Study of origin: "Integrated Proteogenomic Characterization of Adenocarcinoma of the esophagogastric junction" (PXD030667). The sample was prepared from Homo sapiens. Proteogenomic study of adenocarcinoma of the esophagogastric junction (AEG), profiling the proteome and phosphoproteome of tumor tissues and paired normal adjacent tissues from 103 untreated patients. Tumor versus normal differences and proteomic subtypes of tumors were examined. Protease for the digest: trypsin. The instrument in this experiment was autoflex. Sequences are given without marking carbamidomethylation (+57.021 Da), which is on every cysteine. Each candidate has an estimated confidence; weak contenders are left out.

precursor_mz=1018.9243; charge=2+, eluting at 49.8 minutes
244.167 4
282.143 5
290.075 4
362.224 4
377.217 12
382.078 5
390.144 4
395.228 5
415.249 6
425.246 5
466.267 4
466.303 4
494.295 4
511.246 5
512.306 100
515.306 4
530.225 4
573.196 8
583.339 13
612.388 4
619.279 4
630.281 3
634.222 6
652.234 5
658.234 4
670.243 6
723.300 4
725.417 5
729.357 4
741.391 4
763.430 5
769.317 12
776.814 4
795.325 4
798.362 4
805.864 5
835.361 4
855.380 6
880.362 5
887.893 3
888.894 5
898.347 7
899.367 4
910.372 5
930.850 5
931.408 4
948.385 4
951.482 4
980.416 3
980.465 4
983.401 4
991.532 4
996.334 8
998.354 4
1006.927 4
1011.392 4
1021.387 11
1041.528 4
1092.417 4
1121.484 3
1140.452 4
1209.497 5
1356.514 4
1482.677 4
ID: ECVDS(+79.97)PVEGGQSEAPPSLV
Match confidence: 98%
Modifications: phosphorylation on S5
Bonds covered: 5 of 18
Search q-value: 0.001
Protein match: Synaptopodin-2 (SYNPO2, Q9UMS6)
Protein positions: 306-324
Species: Homo sapiens
Precursor neutral mass: 2035.834 Da
Marked peaks:
244.167 4 ?
282.143 5 PPS internal
290.075 4 b2
362.224 4 ?
377.217 12 ?
382.078 5 ?
390.144 4 ?
395.228 5 PPSL internal
415.249 6 y4
425.246 5 ?
466.267 4 ?
466.303 4 ?
494.295 4 y5-H2O
511.246 5 ?
512.306 100 y5
515.306 4 ?
530.225 4 ?
573.196 8 b5-H3PO4
583.339 13 y6
612.388 4 ?
619.279 4 ?
630.281 3 ?
634.222 6 ?
652.234 5 ?
658.234 4 ?
670.243 6 b6-H3PO4
723.300 4 ?
725.417 5 ?
729.357 4 ?
741.391 4 ?
763.430 5 ?
769.317 12 b7-H3PO4
776.814 4 ?
795.325 4 ?
798.362 4 ?
805.864 5 ?
835.361 4 ?
855.380 6 ?
880.362 5 ?
887.893 3 ?
888.894 5 ?
898.347 7 b8-H3PO4
899.367 4 ?
910.372 5 ?
930.850 5 ?
931.408 4 ?
948.385 4 ?
951.482 4 ?
980.416 3 ?
980.465 4 ?
983.401 4 ?
991.532 4 ?
996.334 8 b8
998.354 4 ?
1006.927 4 ?
1011.392 4 ?
1021.387 11 ?
1041.528 4 y11
1092.417 4 ?
1121.484 3 ?
1140.452 4 b11-H3PO4
1209.497 5 ?
1356.514 4 b13-H3PO4
1482.677 4 ?